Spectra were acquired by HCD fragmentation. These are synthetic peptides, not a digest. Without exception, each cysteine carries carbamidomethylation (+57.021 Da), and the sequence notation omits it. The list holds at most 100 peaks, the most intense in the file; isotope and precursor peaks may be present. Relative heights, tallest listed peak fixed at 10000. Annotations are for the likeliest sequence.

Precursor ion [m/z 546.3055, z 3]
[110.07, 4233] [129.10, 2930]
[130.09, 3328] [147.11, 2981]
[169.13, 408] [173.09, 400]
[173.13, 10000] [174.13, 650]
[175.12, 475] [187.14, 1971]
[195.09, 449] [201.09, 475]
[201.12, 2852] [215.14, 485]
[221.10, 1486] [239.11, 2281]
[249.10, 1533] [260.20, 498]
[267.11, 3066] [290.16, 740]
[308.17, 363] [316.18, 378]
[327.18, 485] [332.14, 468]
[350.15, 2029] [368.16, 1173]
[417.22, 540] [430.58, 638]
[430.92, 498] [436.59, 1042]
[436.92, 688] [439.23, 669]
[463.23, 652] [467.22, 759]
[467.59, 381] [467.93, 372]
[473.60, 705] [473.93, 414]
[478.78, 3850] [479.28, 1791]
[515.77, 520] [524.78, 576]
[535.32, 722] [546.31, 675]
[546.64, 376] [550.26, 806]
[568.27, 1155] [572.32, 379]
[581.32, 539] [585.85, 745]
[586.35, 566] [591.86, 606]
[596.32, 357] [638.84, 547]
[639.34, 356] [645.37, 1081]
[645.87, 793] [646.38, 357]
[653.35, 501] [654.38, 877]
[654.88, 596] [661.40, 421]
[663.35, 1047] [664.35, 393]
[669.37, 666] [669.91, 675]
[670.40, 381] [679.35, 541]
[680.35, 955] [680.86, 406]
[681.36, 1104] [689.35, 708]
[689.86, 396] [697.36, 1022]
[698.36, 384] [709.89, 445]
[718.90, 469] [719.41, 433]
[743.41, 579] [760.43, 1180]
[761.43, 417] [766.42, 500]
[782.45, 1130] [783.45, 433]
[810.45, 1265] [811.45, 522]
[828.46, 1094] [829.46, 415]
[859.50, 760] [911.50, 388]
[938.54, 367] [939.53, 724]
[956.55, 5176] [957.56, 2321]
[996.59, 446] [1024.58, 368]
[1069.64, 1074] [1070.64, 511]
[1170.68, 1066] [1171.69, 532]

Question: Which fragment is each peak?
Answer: 173.13 a2, 956.55 y8, 110.07 imm. H, 478.78 y8 2+, 130.09 y1-NH3, 267.11 int(EH), 147.11 y1, 129.10 y1-H2O, 201.12 b2, 957.56 y8 isotope, 239.11 int(HT), 350.15 int(EHT-H2O), 187.14 int(TL-CO), 479.28 y8 2+ isotope, 249.10 int(EH-H2O), 221.10 int(HT-H2O), 760.43 y6, 368.16 int(EHT), 568.27 b5, 681.36 b6, 645.37 y11-H2O 2+, 1069.64 y9, 1170.68 y10, 663.35 b6-H2O, 436.59 y11 3+, 697.36 int(PVNRET), 680.35 b12-H2O 2+, 654.38 y11 2+, 550.26 b5-H2O, 645.87 y11-H2O 2+ isotope, 859.50 y7, 467.22 b4, 585.85 y10 2+, 939.53 y8-NH3, 535.32 y9 2+, 689.35 b12 2+, 436.92 y11 3+ isotope, 546.31 parent 3+, 439.23 a4, 174.13 a2 isotope, 654.88 y11 2+ isotope, 743.41 y6-NH3, 586.35 y10 2+ isotope, 638.84 b11 2+, 1171.69 y10 isotope, 1070.64 y9 isotope, 260.20 y2, 215.14 int(TL), 718.90 y12 2+, 709.89 y12-H2O 2+, 761.43 y6 isotope, 680.86 b12-H2O 2+ isotope, 689.86 b12 2+ isotope, 664.35 b6-H2O isotope, 698.36 int(PVNRET) isotope, 546.64 parent 3+ isotope, 938.54 y8-H2O, 596.32 int(PVNRE), 639.34 b11 2+ isotope

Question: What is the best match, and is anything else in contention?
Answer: SLEHTLPVNRETLK (99%)